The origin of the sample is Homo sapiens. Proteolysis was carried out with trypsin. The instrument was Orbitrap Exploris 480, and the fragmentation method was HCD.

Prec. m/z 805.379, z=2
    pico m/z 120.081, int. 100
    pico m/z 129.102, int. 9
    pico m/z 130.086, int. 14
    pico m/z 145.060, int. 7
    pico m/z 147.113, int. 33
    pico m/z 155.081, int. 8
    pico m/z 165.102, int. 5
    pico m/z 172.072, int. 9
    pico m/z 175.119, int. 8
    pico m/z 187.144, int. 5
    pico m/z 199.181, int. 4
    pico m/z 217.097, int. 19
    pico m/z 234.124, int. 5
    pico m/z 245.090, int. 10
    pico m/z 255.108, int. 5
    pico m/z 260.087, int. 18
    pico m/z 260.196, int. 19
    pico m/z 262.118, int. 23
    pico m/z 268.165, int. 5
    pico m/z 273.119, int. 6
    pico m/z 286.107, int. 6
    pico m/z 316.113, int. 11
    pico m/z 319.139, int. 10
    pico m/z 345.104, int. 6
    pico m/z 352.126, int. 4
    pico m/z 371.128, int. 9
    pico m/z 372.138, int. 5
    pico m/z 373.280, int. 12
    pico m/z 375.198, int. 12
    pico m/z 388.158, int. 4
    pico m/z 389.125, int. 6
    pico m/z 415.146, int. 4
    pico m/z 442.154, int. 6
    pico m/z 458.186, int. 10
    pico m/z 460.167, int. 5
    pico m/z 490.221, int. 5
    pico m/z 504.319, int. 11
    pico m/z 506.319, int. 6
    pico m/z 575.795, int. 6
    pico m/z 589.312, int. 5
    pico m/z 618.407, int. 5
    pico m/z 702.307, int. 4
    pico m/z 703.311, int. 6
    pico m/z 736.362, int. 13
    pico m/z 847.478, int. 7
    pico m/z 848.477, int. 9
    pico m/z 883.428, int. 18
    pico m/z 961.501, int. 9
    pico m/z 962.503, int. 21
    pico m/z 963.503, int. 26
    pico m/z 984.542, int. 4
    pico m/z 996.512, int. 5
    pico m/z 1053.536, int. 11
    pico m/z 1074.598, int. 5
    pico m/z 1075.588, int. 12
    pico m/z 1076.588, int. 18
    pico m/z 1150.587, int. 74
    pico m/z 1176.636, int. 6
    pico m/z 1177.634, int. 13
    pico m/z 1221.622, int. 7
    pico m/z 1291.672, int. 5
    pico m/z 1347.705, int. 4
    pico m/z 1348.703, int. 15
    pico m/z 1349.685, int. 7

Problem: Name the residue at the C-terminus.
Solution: Arginine (R)

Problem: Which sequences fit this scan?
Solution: SGDEAPGLFFVDAER (confidence 99%)

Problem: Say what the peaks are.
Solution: y1 (175.119), y3 (375.198), y4 (490.221), y6 (736.362), y7 (883.428), y8 (996.512), y9 (1053.536), y10 (1150.587), y10++ (575.795), y11 (1221.622), b2 (145.060), b3 (260.087), b4 (389.125), b5 (460.167), b5-H2O (442.154), internal-PGL (268.165), internal-DEA (316.113), imm F (120.081)

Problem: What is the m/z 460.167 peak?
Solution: m/z 460.167, ion b5, the first 5 residues (SGDEA), charge 1+.